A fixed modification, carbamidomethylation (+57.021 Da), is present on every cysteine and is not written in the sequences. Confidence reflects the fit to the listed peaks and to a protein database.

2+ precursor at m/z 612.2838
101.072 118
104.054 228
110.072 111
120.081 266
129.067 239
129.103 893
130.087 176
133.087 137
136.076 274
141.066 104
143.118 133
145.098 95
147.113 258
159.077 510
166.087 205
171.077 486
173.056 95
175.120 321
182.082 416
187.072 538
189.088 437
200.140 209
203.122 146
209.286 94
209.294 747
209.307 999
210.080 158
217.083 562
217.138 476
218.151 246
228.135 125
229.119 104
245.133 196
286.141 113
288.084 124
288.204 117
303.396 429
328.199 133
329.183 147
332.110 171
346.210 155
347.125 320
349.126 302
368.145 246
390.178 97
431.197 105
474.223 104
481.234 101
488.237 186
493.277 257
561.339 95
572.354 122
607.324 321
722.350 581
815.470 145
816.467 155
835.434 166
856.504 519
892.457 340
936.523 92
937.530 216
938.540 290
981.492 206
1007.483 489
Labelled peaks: 101.072: immonium Q, 120.081: immonium F, 129.103: y1-H2O, 130.087: y1-NH3, 147.113: y1, 189.088: a2, 200.140: y2-H2O, 217.083: b2, 218.151: y2, 286.141: int(DGL), 288.084: int(DDG), 328.199: y3-H2O, 329.183: y3-NH3, 332.110: b3, 346.210: y3, 390.178: int(NFQ), 493.277: y4, 607.324: y5, 722.350: y6, 835.434: y7, 892.457: y8, 1007.483: y9
Peptide: TDDGLDNFQAK, probability 99%
Mods: none | Theoretical neutral mass: 1222.5466 Da | Precursor error: +5.3 ppm | Explained intensity: 37% | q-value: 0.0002 | Specificity: one end was not made by the enzyme | Order not fixed by the main ion series: T1-D2

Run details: Sample from Drosophila melanogaster. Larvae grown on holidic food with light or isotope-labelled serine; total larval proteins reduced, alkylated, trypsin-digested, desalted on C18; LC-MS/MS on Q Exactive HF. The proteins had been digested by trypsin. Precursor fragmentation: HCD.